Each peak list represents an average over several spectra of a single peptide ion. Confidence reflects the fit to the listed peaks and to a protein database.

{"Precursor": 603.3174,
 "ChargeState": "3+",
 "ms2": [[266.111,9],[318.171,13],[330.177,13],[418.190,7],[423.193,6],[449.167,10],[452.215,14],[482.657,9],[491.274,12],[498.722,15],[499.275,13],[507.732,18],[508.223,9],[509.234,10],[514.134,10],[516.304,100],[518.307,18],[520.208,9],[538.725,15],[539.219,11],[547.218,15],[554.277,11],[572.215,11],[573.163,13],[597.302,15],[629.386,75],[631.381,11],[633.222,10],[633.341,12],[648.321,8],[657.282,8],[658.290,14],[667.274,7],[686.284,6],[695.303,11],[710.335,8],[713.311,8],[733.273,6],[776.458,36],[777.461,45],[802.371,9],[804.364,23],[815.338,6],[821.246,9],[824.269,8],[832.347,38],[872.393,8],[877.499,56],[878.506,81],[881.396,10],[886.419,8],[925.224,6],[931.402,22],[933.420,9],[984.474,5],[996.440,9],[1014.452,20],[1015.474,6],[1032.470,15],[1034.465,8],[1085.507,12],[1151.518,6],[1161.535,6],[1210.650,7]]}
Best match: EGVHN(deam)FFVTFIEVLR [0.90]
Mods: deamidation on N5
Elemental formula: C86H126N20O23
Intensity explained: 48%
Bond coverage: 6 of 14
Marked peaks:
516.304,y4
629.386,y5 +I
776.458,y6 +F
877.499,y7 +T
423.193,b4
832.347,b7 +N(deam)FF
931.402,b8 +V
1032.470,b9 +T
499.275,y4-17
520.208,b5-18
667.274,b6-18
815.338,b7-17
1014.452,b9-18
507.732,b9-18^2+
508.223,b9-17^2+
1161.535,b10-18
804.364,a7
597.302,parent-18^3+
509.234,N(deam)FFV internal
547.218,HN(deam)FF internal

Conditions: Species sampled: Zea mays. These are CID spectra.